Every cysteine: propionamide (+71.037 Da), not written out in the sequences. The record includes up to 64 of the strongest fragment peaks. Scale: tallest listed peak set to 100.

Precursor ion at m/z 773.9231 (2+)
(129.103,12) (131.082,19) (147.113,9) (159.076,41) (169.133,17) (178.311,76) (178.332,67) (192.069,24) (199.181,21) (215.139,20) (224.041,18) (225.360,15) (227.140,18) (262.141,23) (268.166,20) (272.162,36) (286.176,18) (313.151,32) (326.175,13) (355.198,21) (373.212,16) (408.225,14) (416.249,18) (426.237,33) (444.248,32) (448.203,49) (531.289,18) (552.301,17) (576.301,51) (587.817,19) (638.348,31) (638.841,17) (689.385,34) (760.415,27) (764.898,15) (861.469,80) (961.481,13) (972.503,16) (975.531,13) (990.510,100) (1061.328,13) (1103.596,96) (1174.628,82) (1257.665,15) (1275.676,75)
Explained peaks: 147.11 = y1 +K, 262.14 = y2 +D, 448.20 = y4 +GE, 576.30 = y5 +K, 689.39 = y6 +L, 760.42 = y7 +A, 861.47 = y8 +T, 990.51 = y9 +E, 1103.60 = y10 +L, 552.30 = y10++, 1174.63 = y11 +A, 587.82 = y11++, 1275.68 = y12 +T, 638.35 = y12++, 159.08 = b2 +SA, 272.16 = b3 +L, 373.21 = b4 +T, 444.25 = b5 +A, 129.10 = y1-H2O, 972.50 = y9-H2O, 1257.67 = y12-H2O, 355.20 = b4-H2O, 426.24 = b5-H2O, 131.08 = a2, 416.25 = a5, 215.14 = int. LT, 268.17 = int. ALT-H2O, 286.18 = int. ALT
Leading candidate: SALTALETALKGEDK
ID confidence: 0.99
Modified residues: none
Elemental formula: C66H115N17O25
Precursor error: +4.3 ppm
Intensity explained: 71%
Backbone bonds with an ion: 12 of 14
Measured neutral mass: 1545.832 Da
Termini: one end was not made by the enzyme
Residues whose order the peaks leave open: S1-A2, G12-E13

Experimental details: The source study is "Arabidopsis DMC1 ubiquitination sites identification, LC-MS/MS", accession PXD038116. Conditions of this sample: organism: Arabidopsis thaliana; material: recombinant DMC1 protein purified from Escherichia coli; treatment: in vitro ubiquitination assay. The enzyme used for digestion was trypsin. The spectra were recorded on Orbitrap Fusion Lumos.